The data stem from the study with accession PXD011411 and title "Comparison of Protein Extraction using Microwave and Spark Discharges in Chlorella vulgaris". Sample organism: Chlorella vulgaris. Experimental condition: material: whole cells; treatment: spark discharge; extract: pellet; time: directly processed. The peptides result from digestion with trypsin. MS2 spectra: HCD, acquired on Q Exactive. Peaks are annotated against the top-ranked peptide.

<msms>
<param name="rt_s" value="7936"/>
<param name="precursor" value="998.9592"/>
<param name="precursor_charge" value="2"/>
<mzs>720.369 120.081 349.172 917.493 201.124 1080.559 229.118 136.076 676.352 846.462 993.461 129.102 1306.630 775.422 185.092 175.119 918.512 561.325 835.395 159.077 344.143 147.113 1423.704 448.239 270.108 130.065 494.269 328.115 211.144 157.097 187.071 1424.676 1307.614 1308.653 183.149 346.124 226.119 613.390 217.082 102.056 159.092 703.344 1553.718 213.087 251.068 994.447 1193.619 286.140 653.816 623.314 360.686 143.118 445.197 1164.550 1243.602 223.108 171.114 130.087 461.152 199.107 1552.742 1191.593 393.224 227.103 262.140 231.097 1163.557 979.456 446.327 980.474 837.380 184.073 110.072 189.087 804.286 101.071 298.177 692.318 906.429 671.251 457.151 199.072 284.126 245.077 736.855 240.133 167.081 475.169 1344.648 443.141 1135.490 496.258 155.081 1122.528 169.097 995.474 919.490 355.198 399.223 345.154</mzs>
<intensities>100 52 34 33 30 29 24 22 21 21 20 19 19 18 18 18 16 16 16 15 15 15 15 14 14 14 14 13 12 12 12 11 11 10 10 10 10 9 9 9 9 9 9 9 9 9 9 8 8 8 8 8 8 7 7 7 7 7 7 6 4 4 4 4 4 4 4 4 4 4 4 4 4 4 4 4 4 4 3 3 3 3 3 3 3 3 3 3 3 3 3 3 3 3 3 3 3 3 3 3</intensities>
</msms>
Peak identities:
102.056	immonium E
129.102	y1-H2O
130.087	y1-NH3
136.076	immonium Y
147.113	y1
201.124	a2
229.118	b2
262.140	y2
286.140	int. AVD
328.115	int. EDT-H2O
344.143	b3
346.124	int. EDT
349.172	y3
399.223	int. AVDL
445.197	b4
448.239	y4
461.152	int. DTED
475.169	int. EDTE
561.325	y5
671.251	b6-H2O
676.352	y6
703.344	y13-H2O++
775.422	y7
804.286	b7
846.462	y8
917.493	y9
1080.559	y10
1308.653	y12
1423.704	y13
1552.742	y14
First choice: VEDTEDDLYAAVDLVSDK
P(correct): 0.90
Modified residues: none | Chemical formula: C85H133N19O36 | Calculated monoisotopic mass: 1995.9161 Da | Mass error: -6.1 ppm | Matched intensity: 40% | Taxon: Chlorella vulgaris | Precursor neutral mass: 1995.904 Da